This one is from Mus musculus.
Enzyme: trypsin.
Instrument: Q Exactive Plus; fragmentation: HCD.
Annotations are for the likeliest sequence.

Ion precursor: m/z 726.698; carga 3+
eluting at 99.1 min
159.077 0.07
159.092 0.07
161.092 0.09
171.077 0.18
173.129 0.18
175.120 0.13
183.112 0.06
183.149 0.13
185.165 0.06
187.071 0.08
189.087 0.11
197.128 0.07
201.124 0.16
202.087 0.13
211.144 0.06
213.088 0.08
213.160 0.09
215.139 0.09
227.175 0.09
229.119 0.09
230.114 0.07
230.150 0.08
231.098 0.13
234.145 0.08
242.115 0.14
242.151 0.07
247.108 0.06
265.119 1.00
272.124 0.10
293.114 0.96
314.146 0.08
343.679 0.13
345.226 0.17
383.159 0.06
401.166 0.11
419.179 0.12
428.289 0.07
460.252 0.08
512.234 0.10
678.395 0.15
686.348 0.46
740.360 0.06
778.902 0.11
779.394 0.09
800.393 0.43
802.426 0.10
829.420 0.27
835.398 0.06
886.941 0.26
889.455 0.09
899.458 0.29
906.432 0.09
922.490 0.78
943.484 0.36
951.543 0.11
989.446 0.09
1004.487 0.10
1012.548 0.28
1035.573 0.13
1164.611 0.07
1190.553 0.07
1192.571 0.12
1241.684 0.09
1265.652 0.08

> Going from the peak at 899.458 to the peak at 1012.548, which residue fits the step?
The match is leucine or isoleucine (L/I): gap 113.090, residue mass 113.084.

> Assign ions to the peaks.
159.077 → TG internal
175.120 → y1
185.165 → LV-CO internal
187.071 → GE internal
201.124 → ID-CO internal
213.088 → ET-H2O internal
213.160 → LV internal
229.119 → ID internal
230.150 → TK internal
231.098 → ET internal
265.119 → a2
293.114 → b2
343.679 → y6++
345.226 → y3
460.252 → y4
512.234 → PEDVA internal
686.348 → y6
778.902 → y14++
800.393 → y7
829.420 → y15++
886.941 → y16++
899.458 → y8
943.484 → y17++
1012.548 → y9
1241.684 → y11

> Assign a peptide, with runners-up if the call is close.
{"YEIDTGEETKLVNPEDVAR": 0.90}